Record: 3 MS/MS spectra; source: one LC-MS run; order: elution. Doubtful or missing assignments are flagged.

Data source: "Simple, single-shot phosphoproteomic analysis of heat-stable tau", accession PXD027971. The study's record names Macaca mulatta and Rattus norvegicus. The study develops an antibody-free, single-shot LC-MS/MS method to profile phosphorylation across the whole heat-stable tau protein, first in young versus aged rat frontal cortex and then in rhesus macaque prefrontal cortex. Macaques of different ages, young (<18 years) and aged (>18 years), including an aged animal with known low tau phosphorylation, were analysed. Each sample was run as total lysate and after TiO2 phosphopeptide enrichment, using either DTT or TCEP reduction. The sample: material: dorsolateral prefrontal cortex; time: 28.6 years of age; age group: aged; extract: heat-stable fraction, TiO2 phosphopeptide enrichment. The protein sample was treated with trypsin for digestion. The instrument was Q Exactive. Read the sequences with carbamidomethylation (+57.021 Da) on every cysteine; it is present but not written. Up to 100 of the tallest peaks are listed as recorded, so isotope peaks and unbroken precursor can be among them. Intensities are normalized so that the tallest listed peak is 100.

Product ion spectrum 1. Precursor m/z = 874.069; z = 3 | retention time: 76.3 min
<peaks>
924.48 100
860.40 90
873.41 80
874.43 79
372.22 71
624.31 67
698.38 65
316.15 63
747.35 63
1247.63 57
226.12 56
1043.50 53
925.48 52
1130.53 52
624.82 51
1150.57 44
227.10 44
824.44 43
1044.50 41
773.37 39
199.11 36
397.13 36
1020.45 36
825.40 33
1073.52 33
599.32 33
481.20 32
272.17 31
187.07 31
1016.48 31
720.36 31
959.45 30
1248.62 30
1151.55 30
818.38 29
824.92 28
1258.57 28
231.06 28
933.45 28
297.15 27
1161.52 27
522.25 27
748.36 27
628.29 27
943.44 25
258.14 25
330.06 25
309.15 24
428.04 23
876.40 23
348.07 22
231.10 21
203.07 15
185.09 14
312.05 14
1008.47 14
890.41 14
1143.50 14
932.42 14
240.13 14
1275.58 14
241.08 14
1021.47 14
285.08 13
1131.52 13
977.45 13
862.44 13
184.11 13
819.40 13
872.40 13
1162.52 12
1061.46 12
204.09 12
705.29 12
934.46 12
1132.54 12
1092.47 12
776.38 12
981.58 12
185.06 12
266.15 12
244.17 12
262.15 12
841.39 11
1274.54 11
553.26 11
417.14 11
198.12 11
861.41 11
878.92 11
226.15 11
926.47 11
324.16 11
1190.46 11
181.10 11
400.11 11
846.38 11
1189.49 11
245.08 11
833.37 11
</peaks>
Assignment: QMTSDS[Phospho]AEKTITPPEPEPTGAPQK - 35%; alternatively QMTS[Phospho]DSAEKTITPPEPEPTGAPQK - 25%; alternatively QMT[Phospho]SDSAEKTITPPEPEPTGAPQK - 10%; alternatively QMTSDSAEKT[Phospho]ITPPEPEPTGAPQK - 5%; alternatively something else - 25%
Ion assignments for the first candidate: y9 = 924.48 | y3 = 372.22 | y12 2+ = 624.31 | y7 = 698.38 | y12 = 1247.63 | internal GAP = 226.12 | y9 13C = 925.48 | y21 2+ = 1130.53 | y12 2+ 13C = 624.82 | y11 = 1150.57 | y12 13C = 1248.62 | internal APQ = 297.15 | y2-NH3 = 258.14 | b12-H3PO4 = 1275.58 | b10-H3PO4 = 1061.46 | internal PEPTGA = 553.26 | internal PPE = 324.16

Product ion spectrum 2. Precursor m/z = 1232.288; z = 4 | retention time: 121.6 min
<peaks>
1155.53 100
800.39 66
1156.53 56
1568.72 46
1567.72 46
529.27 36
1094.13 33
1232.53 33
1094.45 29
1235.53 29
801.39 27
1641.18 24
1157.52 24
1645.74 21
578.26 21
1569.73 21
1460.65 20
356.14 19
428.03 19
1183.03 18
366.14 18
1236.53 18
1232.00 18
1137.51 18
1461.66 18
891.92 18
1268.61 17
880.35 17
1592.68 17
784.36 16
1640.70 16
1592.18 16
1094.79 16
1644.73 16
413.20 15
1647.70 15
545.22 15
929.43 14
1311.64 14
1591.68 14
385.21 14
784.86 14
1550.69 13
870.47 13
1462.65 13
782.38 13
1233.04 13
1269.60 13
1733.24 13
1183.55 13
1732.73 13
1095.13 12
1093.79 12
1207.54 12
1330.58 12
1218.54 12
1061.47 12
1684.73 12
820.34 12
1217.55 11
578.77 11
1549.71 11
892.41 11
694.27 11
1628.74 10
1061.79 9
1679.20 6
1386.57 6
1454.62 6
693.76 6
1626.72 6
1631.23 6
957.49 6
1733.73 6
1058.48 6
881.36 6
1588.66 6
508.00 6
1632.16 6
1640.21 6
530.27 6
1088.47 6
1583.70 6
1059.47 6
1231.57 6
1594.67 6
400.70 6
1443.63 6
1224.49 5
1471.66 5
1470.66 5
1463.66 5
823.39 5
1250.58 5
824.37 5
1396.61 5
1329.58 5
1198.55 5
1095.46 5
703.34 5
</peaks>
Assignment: not identified

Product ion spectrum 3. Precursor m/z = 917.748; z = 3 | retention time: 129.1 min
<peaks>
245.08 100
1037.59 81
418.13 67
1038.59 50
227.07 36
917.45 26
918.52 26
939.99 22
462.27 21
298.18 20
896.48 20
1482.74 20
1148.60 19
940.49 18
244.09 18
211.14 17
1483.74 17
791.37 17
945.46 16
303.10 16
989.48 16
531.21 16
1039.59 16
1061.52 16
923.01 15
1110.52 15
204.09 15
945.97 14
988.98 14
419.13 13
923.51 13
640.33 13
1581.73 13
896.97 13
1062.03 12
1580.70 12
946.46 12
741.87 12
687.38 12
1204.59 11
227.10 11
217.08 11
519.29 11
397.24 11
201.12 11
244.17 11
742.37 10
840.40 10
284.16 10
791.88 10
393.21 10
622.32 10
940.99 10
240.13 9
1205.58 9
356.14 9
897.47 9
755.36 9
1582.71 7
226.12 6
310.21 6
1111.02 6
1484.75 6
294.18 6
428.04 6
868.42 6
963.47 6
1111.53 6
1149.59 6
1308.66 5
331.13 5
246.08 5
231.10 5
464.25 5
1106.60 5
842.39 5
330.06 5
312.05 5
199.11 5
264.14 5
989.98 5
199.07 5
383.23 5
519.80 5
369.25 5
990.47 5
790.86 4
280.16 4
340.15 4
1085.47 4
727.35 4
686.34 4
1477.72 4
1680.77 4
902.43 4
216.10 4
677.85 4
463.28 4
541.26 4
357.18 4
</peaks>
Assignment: no reliable match